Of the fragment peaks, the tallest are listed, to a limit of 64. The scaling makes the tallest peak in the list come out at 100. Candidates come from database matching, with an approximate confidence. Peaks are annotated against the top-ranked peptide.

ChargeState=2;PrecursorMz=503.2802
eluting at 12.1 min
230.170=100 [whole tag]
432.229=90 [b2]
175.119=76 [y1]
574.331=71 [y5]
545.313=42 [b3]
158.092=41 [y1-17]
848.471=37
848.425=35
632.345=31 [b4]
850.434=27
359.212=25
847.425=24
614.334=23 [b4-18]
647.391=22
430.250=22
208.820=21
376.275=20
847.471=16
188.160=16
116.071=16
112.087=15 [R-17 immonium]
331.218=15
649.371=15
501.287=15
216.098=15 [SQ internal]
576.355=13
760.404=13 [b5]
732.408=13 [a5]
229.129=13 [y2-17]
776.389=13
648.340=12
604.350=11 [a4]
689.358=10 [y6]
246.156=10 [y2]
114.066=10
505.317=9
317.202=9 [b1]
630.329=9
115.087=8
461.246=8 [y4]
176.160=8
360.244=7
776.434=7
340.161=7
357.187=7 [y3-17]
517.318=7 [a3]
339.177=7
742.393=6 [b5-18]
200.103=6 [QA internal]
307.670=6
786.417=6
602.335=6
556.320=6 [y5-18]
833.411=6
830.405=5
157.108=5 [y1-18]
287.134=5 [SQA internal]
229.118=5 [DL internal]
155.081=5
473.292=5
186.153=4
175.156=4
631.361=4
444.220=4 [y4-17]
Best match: (tmt)-SDLSQAR
How sure: almost certain
PTMs: a TMT 6/10/11-plex tag on the N-terminus
Monoisotopic mass: 1004.5454 Da
Precursor error: +0.5 ppm
Matched intensity: 57%
Protein match: Ras-related protein Rab-25 (RAB25, P57735)
Location: 127-133
Measured neutral mass: 1004.546 Da
Order not shown by the fragments: none

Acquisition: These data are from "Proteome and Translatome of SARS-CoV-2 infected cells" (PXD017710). This sample is of Homo sapiens origin. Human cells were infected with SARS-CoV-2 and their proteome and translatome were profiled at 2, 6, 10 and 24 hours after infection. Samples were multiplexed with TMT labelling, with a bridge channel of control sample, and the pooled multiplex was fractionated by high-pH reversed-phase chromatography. The sample: run type: fraction series; material: cells; fraction: 2. Peptides were produced with trypsin as the protease. Fragmentation was carried out by HCD, with Q Exactive HF as the instrument.